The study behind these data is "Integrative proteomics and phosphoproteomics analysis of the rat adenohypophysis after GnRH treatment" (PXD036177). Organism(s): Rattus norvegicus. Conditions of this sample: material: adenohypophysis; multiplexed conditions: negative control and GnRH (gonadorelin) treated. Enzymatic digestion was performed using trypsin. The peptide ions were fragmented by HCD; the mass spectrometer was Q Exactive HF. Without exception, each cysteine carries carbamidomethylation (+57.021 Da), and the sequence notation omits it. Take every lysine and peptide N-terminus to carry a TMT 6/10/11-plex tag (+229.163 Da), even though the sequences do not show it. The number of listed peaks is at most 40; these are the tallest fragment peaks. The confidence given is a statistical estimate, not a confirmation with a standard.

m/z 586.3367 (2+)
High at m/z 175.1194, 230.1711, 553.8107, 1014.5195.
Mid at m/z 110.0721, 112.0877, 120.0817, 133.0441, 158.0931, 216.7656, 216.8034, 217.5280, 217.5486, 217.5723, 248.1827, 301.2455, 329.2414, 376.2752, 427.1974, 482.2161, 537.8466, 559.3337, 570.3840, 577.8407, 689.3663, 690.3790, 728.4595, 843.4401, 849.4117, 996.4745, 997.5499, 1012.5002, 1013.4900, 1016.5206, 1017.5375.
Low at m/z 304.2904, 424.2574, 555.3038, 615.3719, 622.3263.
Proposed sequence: VTQGLPGDR [very high]
Formula: C47[13C]4H87N14[15N]O16
Theoretical neutral mass: 1170.6560 Da
Error: +2.4 ppm
Backbone bonds with an ion: 4 of 8
Protein's organism: Rattus norvegicus
Residues whose order the peaks leave open: T2-G4, P6-D8
Ion assignments: 112.0877 [imm. R-NH3] | 158.0931 [y1-NH3] | 175.1194 [y1] | 230.1711 [cleaved tag] | 301.2455 [a1] | 329.2414 [b1] | 427.1974 [y4-NH3] | 615.3719 [b4] | 728.4595 [b5] | 843.4401 [y8] | 997.5499 [b8]